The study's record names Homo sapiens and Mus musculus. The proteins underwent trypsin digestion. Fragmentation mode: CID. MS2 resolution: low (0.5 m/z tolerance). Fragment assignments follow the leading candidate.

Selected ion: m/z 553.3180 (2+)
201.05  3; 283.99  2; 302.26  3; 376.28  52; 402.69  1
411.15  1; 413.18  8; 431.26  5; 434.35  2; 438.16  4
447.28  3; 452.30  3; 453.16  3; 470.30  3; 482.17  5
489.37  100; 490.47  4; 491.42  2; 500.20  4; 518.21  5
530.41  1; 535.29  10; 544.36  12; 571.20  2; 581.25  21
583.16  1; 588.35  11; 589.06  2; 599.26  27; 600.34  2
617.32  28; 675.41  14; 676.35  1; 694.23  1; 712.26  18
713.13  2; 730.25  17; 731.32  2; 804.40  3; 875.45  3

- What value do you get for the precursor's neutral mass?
  That works out to 1104.621 Da: (m/z − 1.00728) × 2.

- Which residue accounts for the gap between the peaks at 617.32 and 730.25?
  Here the gap is 112.93, a match for leucine or isoleucine (L/I) with its residue mass of 113.08.

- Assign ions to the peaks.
  y1+ = 376.28 | y2+ = 489.37 | y3+ = 588.35 | y4+ = 675.41 | y5+ = 804.40 | y6+ = 875.45 | y6++ = 438.16 | b3+ = 302.26 | b4+ = 431.26 | b5+ = 518.21 | b6+ = 617.32 | b7+ = 730.25 | b3-H2O+ = 283.99 | b4-H2O+ = 413.18 | b5-H2O+ = 500.20 | b6-H2O+ = 599.26 | b7-H2O+ = 712.26 | precursor-H2O++ = 544.36 | y2+ isotope = 490.47 | b6-H2O+ isotope = 600.34 | y4+ isotope = 676.35 | b7-H2O+ isotope = 713.13 | b7+ isotope = 731.32

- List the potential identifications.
  * ETAESVLK(+229.16) - very high